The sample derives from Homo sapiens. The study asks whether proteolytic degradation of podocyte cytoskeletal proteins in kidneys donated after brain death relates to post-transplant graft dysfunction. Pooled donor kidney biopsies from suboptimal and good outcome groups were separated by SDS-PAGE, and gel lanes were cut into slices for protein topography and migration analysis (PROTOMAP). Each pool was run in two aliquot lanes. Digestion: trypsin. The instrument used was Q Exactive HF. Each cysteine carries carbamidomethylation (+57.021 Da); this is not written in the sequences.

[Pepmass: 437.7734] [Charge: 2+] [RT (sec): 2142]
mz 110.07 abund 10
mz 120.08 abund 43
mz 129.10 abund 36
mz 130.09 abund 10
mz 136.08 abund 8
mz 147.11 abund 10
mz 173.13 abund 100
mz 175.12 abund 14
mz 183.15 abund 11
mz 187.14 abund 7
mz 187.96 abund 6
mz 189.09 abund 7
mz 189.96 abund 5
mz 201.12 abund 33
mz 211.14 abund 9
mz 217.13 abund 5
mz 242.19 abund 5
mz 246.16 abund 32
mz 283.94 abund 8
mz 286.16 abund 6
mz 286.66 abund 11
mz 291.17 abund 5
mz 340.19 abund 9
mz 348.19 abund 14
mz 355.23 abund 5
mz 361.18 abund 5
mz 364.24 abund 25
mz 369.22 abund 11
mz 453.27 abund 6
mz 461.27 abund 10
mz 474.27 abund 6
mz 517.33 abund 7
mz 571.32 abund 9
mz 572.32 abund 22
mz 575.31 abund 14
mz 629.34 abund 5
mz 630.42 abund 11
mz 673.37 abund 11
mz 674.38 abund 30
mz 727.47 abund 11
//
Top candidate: FPLELKK
Assignment confidence: high
PTMs: none
Monoisotopic mass: 873.5324 Da
Error: -0.2 ppm
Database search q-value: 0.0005
Residues whose order the peaks leave open: E4-K6
Annotation: y1 147.11; y4 517.33; y5 630.42; y6 727.47; y6²⁺ 364.24; y1-H2O 129.10; y1-NH3 130.09; y6-H2O²⁺ 355.23; a2 217.13; internal PLE 340.19; internal PLEL 453.27; immonium F 120.08